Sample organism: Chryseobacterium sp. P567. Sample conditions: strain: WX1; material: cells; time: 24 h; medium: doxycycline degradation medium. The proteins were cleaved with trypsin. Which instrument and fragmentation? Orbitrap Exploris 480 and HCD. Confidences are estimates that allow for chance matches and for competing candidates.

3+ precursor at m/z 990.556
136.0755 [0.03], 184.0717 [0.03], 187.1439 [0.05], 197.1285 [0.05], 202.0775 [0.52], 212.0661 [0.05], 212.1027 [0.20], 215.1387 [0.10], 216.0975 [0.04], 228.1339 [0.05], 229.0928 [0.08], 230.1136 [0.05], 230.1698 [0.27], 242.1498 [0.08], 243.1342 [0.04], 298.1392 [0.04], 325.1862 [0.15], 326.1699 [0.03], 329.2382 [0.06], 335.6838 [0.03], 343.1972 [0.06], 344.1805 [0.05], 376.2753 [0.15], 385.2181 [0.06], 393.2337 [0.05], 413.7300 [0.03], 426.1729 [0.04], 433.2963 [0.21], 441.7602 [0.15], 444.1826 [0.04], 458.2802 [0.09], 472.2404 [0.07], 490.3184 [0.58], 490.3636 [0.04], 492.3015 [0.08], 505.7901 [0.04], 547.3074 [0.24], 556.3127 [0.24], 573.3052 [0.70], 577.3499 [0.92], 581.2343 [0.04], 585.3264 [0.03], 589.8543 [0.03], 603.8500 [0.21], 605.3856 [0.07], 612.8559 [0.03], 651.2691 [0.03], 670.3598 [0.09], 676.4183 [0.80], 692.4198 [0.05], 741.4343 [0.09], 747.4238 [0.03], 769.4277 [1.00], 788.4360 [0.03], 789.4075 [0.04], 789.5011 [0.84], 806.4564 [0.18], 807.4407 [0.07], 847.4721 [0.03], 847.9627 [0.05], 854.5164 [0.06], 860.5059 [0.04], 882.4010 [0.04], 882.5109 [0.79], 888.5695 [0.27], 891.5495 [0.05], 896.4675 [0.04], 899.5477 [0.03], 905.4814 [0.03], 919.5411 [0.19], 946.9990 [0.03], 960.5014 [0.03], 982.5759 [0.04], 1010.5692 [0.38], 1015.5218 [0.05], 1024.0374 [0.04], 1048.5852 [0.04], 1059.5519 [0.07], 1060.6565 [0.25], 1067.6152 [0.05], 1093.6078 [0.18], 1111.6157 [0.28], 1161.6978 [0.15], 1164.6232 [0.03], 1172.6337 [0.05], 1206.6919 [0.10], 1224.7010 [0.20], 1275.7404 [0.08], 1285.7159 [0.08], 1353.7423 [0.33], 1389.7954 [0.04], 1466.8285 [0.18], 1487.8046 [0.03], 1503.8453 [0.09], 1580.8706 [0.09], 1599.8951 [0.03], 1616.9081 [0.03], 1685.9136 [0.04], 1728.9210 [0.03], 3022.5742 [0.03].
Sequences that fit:
- [TMT6plex]-VEDPVIQTIEINNNTATVIVSGGK[TMT6plex] (confident)
Modifications: a TMT 6/10/11-plex tag on the N-terminus and a TMT 6/10/11-plex tag on K24
Calculated monoisotopic mass: 2968.6487 Da
Backbone bonds with an ion: 22 of 23
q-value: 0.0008
From protein: Gliding motility-associated C-terminal domain-containing protein (EU348_01685, A0A411DHS2)
Precursor neutral mass: 2968.646 Da
Peak identities: 376.2753 y1, 433.2963 y2, 490.3184 y3, 577.3499 y4, 676.4183 y5, 789.5011 y6, 888.5695 y7, 1060.6565 y9, 1161.6978 y10, 1275.7404 y11, 1389.7954 y12, 1616.9081 y14, 329.2382 b1, 458.2802 b2, 573.3052 b3, 670.3598 b4, 769.4277 b5, 882.5109 b6, 1010.5692 b7, 1111.6157 b8, 1224.7010 b9, 1353.7423 b10, 1466.8285 b11, 1580.8706 b12, 1599.8951 y14-NH3, 1728.9210 y15-NH3, 1093.6078 b8-H2O, 1206.6919 b9-H2O, 741.4343 a5, 854.5164 a6, 982.5759 a7, 187.1439 internal TI-CO, 197.1285 internal PV, 212.1027 internal QT-H2O, 215.1387 internal TI, 216.0975 internal NT, 228.1339 internal IN, 229.0928 internal NN, 230.1136 internal QT, 242.1498 internal IQ, 243.1342 internal IE, 325.1862 internal IQT-H2O, 326.1699 internal TIE-H2O, 343.1972 internal IQT, 344.1805 internal TIE, 444.1826 internal NNNT, 472.2404 internal QTIE, 230.1698 cleaved tag